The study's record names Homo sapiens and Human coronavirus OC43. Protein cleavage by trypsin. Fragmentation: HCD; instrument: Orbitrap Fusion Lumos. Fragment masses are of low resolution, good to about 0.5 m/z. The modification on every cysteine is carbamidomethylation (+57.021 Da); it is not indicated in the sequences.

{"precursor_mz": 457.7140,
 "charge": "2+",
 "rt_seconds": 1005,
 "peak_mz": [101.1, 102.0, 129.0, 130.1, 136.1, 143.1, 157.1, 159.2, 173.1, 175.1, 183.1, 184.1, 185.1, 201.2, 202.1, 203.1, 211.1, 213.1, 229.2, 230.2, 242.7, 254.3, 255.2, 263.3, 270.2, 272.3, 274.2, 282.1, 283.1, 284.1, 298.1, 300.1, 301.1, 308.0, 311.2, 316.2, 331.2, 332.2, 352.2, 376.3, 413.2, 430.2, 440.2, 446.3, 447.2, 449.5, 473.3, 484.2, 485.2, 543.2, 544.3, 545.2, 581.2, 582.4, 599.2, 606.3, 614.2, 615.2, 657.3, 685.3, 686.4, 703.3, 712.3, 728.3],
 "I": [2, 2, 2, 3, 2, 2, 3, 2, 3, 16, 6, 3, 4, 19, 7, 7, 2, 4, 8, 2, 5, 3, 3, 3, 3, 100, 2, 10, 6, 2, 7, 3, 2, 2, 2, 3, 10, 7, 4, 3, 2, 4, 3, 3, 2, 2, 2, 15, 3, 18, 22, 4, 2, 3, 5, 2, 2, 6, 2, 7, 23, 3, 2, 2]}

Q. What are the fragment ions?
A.
y_2: 272.3
y_4: 484.2
y_5: 599.2
y_5(2+): 300.1
b_2: 203.1
b_3: 316.2
y_1-H2O: 157.1
b_2-H2O: 185.1
b_3-H2O: 298.1
a_6: 615.2
y_1 or a_2: 175.1
y_4+i: 485.2

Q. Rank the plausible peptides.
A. DSLDPDPR
How sure: firm

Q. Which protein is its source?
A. WD repeat-containing protein 62 (WDR62, O43379, Homo sapiens), residues 818 to 825.